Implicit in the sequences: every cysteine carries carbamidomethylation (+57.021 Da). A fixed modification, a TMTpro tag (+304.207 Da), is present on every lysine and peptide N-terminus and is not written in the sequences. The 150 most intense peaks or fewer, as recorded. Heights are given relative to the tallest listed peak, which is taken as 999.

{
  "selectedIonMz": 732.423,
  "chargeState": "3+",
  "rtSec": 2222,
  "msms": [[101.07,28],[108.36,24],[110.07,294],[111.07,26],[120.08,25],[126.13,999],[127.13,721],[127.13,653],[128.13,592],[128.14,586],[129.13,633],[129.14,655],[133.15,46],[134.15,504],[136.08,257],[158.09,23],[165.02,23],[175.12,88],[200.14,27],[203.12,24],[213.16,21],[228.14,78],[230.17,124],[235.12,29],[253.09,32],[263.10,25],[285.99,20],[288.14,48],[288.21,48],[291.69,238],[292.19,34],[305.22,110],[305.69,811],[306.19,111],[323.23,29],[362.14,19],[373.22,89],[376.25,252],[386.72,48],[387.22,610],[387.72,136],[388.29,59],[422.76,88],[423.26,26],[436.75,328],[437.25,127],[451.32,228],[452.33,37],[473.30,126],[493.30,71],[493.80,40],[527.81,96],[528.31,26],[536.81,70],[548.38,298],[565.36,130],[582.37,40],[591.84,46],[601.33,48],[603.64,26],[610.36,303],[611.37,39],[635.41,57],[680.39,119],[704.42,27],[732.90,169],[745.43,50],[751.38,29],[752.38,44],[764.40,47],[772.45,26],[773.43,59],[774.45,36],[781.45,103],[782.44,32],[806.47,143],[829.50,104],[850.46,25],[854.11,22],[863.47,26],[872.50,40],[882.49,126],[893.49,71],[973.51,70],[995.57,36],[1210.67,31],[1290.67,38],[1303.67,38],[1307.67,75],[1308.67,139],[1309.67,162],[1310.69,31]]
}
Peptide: APHYVLSQLTTDNK, probability 0.90
Molecular formula: C86[13C]14H161N21[15N]4O29 | Share of listed intensity explained: 77% | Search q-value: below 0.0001 | Taxon: Mus musculus | Residues whose order the peaks leave open: none
Peak annotations: 101.07 is Q immonium | 110.07 is H immonium | 111.07 is H immonium iso1 | 126.13 is tag reporter | 127.13 is tag reporter | 127.13 is tag reporter | 128.13 is tag reporter | 128.14 is tag reporter | 129.13 is tag reporter | 129.14 is tag reporter | 133.15 is tag reporter | 134.15 is tag reporter | 136.08 is Y immonium | 235.12 is int. PH | 305.22 is tag ion | 305.69 is b3++ | 306.19 is b3++ iso1 | 376.25 is b1 | 387.22 is b4++ | 387.72 is b4++ iso1 | 436.75 is b5++ | 437.25 is b5++ iso1 | 451.32 is y1 | 452.33 is y1 iso1 | 473.30 is b2 | 493.30 is b6++ | 493.80 is b6++ iso1 | 527.81 is b7-H2O++ | 528.31 is b7-H2O++ iso1 | 536.81 is b7++ | 565.36 is y2 | 582.37 is a3 | 591.84 is b8-H2O++ | 610.36 is b3 | 611.37 is b3 iso1 | 680.39 is y3 | 773.43 is b4 | 781.45 is y4 | 872.50 is b5 | 882.49 is y5 | 995.57 is y6 | 1210.67 is y8
Likely interfering peptide: ADCLVPSEIR (2+, m/z 732.40): 175.12 is y1 | 288.21 is y2 | 601.33 is y5 | 764.40 is b4 | 863.47 is b5 | 973.51 is y8

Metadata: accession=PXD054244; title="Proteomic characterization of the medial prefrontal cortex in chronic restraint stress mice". The sample is from Mus musculus. Experimental condition: material: medial prefrontal cortex. Proteins were cut into peptides with trypsin. Spectra from Orbitrap Fusion Lumos.